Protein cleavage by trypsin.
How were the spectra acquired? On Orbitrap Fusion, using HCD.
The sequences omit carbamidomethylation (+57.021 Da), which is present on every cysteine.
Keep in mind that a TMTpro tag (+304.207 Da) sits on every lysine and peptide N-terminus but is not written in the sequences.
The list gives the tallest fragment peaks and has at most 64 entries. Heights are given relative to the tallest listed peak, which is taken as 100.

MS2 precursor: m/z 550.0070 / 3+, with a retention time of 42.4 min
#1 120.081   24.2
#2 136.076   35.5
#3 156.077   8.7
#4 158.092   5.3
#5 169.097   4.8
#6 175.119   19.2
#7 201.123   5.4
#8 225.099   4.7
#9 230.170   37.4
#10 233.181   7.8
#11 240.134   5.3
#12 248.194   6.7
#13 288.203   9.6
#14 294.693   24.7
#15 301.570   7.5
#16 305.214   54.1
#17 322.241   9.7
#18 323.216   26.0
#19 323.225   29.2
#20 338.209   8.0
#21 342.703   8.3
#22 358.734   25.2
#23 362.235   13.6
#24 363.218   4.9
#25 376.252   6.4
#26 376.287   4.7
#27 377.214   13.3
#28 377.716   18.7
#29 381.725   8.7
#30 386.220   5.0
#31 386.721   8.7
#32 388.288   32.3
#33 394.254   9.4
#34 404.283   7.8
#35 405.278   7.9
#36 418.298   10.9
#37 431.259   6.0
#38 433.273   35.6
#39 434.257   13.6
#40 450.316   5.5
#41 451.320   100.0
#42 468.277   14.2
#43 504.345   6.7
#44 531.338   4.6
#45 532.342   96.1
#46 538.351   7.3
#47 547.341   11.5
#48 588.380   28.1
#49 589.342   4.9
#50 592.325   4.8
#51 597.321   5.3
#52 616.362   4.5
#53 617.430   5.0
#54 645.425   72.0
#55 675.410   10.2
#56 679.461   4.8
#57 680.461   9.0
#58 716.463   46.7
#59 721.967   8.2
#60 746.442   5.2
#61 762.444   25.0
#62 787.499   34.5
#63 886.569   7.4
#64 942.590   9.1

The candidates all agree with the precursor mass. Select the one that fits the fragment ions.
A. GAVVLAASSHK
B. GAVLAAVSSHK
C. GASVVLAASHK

Candidate B. Matching the b and y ions to the spectrum gives 11 for A, 15 for B and 8 for C.

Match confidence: 99%
Annotation: 451.320 [y1] | 588.380 [y2] | 294.693 [y2²⁺] | 675.410 [y3] | 338.209 [y3²⁺] | 762.444 [y4] | 381.725 [y4²⁺] | 431.259 [y5²⁺] | 362.235 [b1] | 433.273 [b2] | 532.342 [b3] | 645.425 [b4] | 716.463 [b5] | 787.499 [b6] | 886.569 [b7] | 405.278 [a2] | 504.345 [a3] | 617.430 [a4] | 225.099 [int. SH] | 305.214 [tag ion]